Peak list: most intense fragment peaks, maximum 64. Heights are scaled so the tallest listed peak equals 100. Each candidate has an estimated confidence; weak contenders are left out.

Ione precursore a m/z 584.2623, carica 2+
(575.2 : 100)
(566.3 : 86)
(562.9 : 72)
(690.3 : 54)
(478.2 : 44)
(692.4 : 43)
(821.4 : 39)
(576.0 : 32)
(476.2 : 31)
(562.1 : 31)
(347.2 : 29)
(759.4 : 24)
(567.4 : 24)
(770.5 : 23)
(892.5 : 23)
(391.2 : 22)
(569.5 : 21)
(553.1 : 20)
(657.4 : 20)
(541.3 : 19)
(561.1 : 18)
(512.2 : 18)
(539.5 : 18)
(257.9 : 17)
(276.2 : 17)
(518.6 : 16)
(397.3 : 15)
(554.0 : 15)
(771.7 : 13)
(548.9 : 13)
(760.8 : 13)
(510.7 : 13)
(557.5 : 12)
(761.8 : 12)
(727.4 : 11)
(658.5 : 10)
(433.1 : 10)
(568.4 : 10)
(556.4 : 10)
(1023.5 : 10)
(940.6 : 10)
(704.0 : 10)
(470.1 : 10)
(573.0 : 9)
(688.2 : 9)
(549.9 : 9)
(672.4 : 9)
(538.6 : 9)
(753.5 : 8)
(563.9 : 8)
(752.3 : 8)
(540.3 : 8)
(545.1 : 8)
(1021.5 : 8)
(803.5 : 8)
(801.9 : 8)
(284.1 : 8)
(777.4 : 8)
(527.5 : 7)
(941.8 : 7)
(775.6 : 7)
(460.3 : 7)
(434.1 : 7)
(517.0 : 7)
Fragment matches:
391.2	y3
478.2	y4
692.4	y6
821.4	y7
892.5	y8
1023.5	y9
347.2	b3
476.2	b4
690.3	b6
777.4	b7
1021.5	b9
460.3	y4-18
803.5	y7-18
672.4	b6-18
759.4	b7-18
276.2	b2 or y2
575.2	precursor-18(2+)
Potential peptides:
- [+43.0058]-TMAELTSDEK	90%
Modifications: carbamylation on the N-terminus; Calculated monoisotopic mass: 1166.5125 Da; Precursor error: -2.1 ppm; Bonds covered: 7 of 9; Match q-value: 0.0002; Protein match: dITP/XTP pyrophosphatase (ysnA, P94558); Protein's organism: Bacillus subtilis

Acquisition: This sample is of Bacillus subtilis subsp. subtilis str. 168 origin. Experimental condition: strain: 168 trp+; material: cells; extract: Lys-C digest; method: LTQ Orbitrap Elite, CID. Fragmented by CID. Low-resolution MS/MS; allow 0.5 m/z on fragment masses.